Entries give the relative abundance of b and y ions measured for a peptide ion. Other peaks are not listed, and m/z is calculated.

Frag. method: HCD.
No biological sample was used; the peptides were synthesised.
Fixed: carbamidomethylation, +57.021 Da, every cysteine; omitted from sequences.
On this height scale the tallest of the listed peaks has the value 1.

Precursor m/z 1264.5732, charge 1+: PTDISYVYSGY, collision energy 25
    m/z 199.108 I 0.030 b2
    m/z 239.103 I 0.010 y2
    m/z 314.135 I 0.440 b3
    m/z 326.135 I 0.020 y3
    m/z 427.219 I 0.530 b4
    m/z 489.198 I 0.120 y4
    m/z 514.251 I 0.300 b5
    m/z 588.266 I 0.050 y5
    m/z 677.314 I 0.700 b6
    m/z 751.330 I 0.090 y6
    m/z 776.383 I 1.000 b7
    m/z 838.362 I 0.070 y7
    m/z 939.446 I 0.440 b8
    m/z 951.446 I 0.020 y8
    m/z 1026.478 I 0.230 b9
    m/z 1083.499 I 0.120 b10

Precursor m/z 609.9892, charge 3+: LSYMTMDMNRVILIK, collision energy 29
    m/z 147.113 I 0.270 y1
    m/z 201.123 I 0.300 b2
    m/z 260.197 I 0.200 y2
    m/z 364.187 I 0.060 b3
    m/z 373.281 I 0.130 y3
    m/z 486.365 I 0.050 y4
    m/z 493.813 I 0.060 y8++
    m/z 551.326 I 0.050 y9++
    m/z 616.846 I 0.200 y10++
    m/z 667.370 I 0.910 y11++
    m/z 671.801 I 0.020 b11++
    m/z 728.343 I 0.020 b12++
    m/z 732.890 I 0.760 y12++
    m/z 814.422 I 1.000 y13++
    m/z 855.577 I 0.040 y7
    m/z 857.938 I 0.930 y14++
    m/z 986.618 I 0.050 y8
    m/z 1101.645 I 0.070 y9
    m/z 1232.685 I 0.050 y10
    m/z 1333.733 I 0.060 y11
    m/z 1342.595 I 0.060 b11
    m/z 1455.679 I 0.050 b12
    m/z 1464.774 I 0.010 y12
    m/z 1568.763 I 0.020 b13

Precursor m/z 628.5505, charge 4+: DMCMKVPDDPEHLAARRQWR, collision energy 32
    m/z 175.119 I 0.020 y1
    m/z 247.075 I 0.050 b2
    m/z 398.564 I 0.150 y9+++
    m/z 407.105 I 0.150 b3
    m/z 472.270 I 0.030 y7++
    m/z 473.929 I 1.000 y11+++
    m/z 512.271 I 0.140 y12+++
    m/z 528.812 I 0.050 y8++
    m/z 538.146 I 0.020 b4
    m/z 582.964 I 0.300 y14+++
    m/z 597.342 I 0.090 y9++
    m/z 615.987 I 0.080 y15+++
    m/z 658.685 I 0.030 y16+++
    m/z 661.863 I 0.030 y10++
    m/z 666.241 I 0.010 b5
    m/z 702.366 I 0.050 y17+++
    m/z 710.389 I 0.190 y11++
    m/z 755.709 I 0.060 y18+++
    m/z 765.309 I 0.070 b6
    m/z 767.903 I 0.050 y12++
    m/z 825.416 I 0.020 y13++
    m/z 873.943 I 0.160 y14++
    m/z 923.477 I 0.020 y15++
    m/z 1092.416 I 0.020 b9

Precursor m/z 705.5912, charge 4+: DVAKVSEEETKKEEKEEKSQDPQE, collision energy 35
    m/z 148.060 I 0.909 y1
    m/z 215.103 I 1.000 b2
    m/z 276.119 I 0.195 y2
    m/z 286.140 I 0.260 b3
    m/z 373.172 I 0.818 y3
    m/z 414.235 I 0.156 b4
    m/z 488.199 I 0.039 y4
    m/z 513.303 I 0.377 b5
    m/z 577.632 I 0.078 b15+++
    m/z 608.806 I 0.052 b11++
    m/z 611.634 I 0.039 y15+++
    m/z 620.646 I 0.078 b16+++
    m/z 663.660 I 0.065 b17+++
    m/z 672.854 I 0.065 b12++
    m/z 706.358 I 0.597 b18+++
    m/z 729.378 I 0.117 b7
    m/z 735.369 I 0.052 b19+++
    m/z 737.375 I 0.078 b13++
    m/z 778.055 I 0.299 b20+++
    m/z 801.896 I 0.065 b14++
    m/z 816.398 I 0.559 b21+++
    m/z 831.384 I 0.039 y7
    m/z 845.408 I 0.104 y21+++
    m/z 848.749 I 0.065 b22+++
    m/z 858.420 I 0.091 b8
    m/z 865.944 I 0.039 b15++
    m/z 866.423 I 0.052 y14++
    m/z 891.435 I 0.065 b23+++
    m/z 987.463 I 0.078 b9
    m/z 994.987 I 0.052 b17++
    m/z 1059.034 I 0.039 b18++

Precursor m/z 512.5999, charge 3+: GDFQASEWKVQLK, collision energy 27
    m/z 147.113 I 0.040 y1
    m/z 173.056 I 0.110 b2
    m/z 260.197 I 0.030 y2
    m/z 320.124 I 0.050 b3
    m/z 388.255 I 0.030 y3
    m/z 401.253 I 0.080 y6++
    m/z 465.774 I 0.020 y7++
    m/z 487.324 I 0.060 y4
    m/z 509.290 I 0.230 y8++
    m/z 544.809 I 1.000 y9++
    m/z 608.838 I 0.440 y10++
    m/z 615.419 I 0.050 y5
    m/z 682.372 I 0.550 y11++
    m/z 739.886 I 0.010 y12++
    m/z 801.498 I 0.080 y6
    m/z 930.541 I 0.020 y7
    m/z 1017.573 I 0.050 y8
    m/z 1088.610 I 0.070 y9

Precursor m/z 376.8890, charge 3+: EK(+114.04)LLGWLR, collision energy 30
    m/z 175.119 I 0.190 y1
    m/z 288.203 I 0.280 y2
    m/z 372.188 I 0.110 b2
    m/z 474.282 I 0.170 y3
    m/z 485.272 I 0.180 b3
    m/z 531.304 I 1.000 y4
    m/z 644.388 I 0.160 y5
    m/z 757.472 I 0.050 y6

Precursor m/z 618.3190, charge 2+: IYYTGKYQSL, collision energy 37
    m/z 132.102 I 0.330 y1
    m/z 219.134 I 0.310 y2
    m/z 277.155 I 1.000 b2
    m/z 347.193 I 0.100 y3
    m/z 440.218 I 0.060 b3
    m/z 510.256 I 0.080 y4
    m/z 638.351 I 0.190 y5
    m/z 695.372 I 0.510 y6
    m/z 796.420 I 0.430 y7
    m/z 889.445 I 0.060 b7
    m/z 959.483 I 0.330 y8
    m/z 1122.547 I 0.070 y9

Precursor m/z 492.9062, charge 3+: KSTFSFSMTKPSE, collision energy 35
    m/z 148.060 I 0.280 y1
    m/z 216.134 I 0.040 b2
    m/z 235.092 I 0.100 y2
    m/z 276.145 I 0.010 b5++
    m/z 317.182 I 0.030 b3
    m/z 332.145 I 1.000 y3
    m/z 346.668 I 0.020 y6++
    m/z 393.195 I 0.020 b7++
    m/z 460.240 I 0.220 y4
    m/z 464.250 I 0.100 b4
    m/z 551.282 I 0.310 b5
    m/z 561.288 I 0.430 y5
    m/z 692.328 I 0.190 y6
    m/z 698.351 I 0.200 b6
    m/z 779.360 I 0.190 y7
    m/z 785.383 I 0.090 b7
    m/z 916.423 I 0.010 b8